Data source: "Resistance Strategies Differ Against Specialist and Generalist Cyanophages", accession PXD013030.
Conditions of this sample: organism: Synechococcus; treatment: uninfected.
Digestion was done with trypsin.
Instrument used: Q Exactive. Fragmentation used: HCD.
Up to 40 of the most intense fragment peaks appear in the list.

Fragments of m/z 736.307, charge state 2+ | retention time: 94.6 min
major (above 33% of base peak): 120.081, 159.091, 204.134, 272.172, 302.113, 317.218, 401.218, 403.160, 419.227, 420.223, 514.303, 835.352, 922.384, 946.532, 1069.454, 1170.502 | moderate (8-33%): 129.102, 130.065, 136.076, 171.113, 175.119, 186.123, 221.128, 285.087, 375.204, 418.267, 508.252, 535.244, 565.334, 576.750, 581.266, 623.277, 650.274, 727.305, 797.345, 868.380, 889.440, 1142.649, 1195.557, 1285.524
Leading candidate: WDTFSGQDDGSTR 99%
PTMs: none
Molecular formula: C61H86N18O25
Intensity explained: 45%
Backbone bonds with an ion: 9 of 12
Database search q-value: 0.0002
Precursor neutral mass: 1470.599 Da
Fragment matches: 120.08 -> immonium F | 159.09 -> immonium W | 175.12 -> y1+ | 302.11 -> b2+ | 403.16 -> b3+ | 420.22 -> y4+ | 535.24 -> y5+ | 576.75 -> y11-H2O++ | 650.27 -> y6+ | 727.31 -> p-H2O++ | 835.35 -> y8+ | 922.38 -> y9+ | 1069.45 -> y10+ | 1170.50 -> y11+ | 1285.52 -> y12+